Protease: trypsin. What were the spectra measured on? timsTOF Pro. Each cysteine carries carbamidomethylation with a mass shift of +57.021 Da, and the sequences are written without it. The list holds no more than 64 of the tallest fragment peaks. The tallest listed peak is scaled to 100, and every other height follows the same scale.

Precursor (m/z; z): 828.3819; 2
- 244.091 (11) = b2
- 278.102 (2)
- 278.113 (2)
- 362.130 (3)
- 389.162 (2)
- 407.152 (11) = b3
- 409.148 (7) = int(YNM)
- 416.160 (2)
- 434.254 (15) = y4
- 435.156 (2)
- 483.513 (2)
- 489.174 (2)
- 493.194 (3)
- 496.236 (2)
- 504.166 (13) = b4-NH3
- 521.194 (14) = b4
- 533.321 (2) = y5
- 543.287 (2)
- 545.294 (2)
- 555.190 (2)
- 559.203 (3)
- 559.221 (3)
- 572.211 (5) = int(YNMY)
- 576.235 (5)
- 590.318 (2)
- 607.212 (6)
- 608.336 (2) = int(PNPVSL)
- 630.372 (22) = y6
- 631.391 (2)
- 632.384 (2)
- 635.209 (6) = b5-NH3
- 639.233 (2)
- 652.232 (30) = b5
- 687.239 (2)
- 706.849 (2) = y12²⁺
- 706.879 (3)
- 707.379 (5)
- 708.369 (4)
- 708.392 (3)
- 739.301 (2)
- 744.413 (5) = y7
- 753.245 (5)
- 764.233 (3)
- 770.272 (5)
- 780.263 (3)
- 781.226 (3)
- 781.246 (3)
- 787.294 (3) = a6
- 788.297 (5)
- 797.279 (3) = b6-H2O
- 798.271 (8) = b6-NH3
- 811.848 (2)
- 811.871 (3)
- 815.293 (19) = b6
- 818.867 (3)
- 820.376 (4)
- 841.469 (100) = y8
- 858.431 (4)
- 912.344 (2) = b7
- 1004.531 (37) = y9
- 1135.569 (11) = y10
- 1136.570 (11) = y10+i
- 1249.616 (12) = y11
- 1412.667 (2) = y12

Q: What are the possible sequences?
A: DQYNMYPNPVSLSK (99%)